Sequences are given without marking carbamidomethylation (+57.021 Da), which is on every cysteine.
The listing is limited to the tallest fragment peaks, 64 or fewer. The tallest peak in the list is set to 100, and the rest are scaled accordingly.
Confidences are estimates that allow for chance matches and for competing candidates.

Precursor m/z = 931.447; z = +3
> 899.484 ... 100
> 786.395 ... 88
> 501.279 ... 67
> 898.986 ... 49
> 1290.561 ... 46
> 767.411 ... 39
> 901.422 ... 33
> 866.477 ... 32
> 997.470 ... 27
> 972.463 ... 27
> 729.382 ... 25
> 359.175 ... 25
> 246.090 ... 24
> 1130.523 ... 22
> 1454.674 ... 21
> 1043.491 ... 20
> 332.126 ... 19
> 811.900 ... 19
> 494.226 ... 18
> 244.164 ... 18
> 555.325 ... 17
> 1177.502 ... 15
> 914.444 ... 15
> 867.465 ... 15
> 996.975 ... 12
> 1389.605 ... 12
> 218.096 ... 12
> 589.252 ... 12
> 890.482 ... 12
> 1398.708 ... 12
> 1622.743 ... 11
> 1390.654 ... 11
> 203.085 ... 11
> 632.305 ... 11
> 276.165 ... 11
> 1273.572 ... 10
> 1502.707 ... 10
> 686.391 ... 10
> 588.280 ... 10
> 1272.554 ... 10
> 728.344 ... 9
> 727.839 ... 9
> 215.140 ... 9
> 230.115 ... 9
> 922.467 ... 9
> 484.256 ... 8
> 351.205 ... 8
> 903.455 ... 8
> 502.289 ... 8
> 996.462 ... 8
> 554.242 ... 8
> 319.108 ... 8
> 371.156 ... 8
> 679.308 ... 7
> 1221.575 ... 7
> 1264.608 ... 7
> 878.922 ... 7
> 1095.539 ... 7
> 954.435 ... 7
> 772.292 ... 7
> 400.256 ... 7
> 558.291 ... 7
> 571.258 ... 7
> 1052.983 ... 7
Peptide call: AMELLNQPSGEPAPHCTGELAEWVR 0.90
PTMs: only the fixed ones
Molecular formula: C120H186N34O39S2
Theoretical neutral mass: 2791.3058 Da
Bonds covered: 7 of 24
Protein: Holo-[acyl-carrier-protein] synthase (acpS, Q1LKN5)
Location: 80-104
Taxon: Cupriavidus metallidurans
Precursor neutral mass: 2791.319 Da
Order taken from the database: A1-M2, N6-Q7, P8-E11, P12-A13, H15-R25
Annotation: y(18)^2 13C (997.470), y(12) (1454.674), y(9)-17 (1043.491), b(3) (332.126), y(14)^2 (811.900), y(18)^2 (996.975), y(14) (1622.743), b(2) (203.085), y(12)^2 13C (728.344), y(12)^2 (727.839), y(11)^2 (679.308), b(5) (558.291)

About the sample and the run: Organism of origin: Cupriavidus metallidurans CH34. Experimental condition: medium: Tris-buffered mineral salt medium with sodium gluconate. Protease: trypsin. Fragment spectra were generated by HCD and measured on Orbitrap Exploris 480.